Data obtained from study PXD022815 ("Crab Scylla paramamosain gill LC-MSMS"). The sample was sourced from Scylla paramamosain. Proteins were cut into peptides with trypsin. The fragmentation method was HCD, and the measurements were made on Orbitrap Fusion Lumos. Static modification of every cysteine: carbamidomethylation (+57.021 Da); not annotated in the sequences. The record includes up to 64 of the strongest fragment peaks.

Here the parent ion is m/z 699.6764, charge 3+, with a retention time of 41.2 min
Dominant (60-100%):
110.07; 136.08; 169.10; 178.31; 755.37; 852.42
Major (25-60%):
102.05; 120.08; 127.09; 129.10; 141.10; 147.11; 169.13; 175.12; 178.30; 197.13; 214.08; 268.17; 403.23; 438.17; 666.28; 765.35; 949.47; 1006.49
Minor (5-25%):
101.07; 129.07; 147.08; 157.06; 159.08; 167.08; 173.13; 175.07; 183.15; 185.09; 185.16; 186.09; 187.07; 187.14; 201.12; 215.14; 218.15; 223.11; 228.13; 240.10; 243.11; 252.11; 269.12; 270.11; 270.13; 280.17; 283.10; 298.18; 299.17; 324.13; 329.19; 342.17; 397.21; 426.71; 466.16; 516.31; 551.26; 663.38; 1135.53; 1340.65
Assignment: GETIVTM(ox)TLEGPPPAEEGPR
Estimated confidence: fairly confident, 90%
Precursor error: -1.1 ppm
Explained intensity: 21%
Protein match: Sm protein B (O3P69_005576, A0AAW0U874)
Residues: 175-194
Taxon: Scylla paramamosain
Precursor neutral mass: 2096.007 Da
Labelled peaks: 102.05 is imm E | 159.08 is a2 | 175.12 is y1 | 187.07 is b2 | 270.11 is b3-H2O | 329.19 is y3 | 426.71 is y8^2 | 755.37 is y7 | 852.42 is y8 | 949.47 is y9 | 1006.49 is y10 | 1135.53 is y11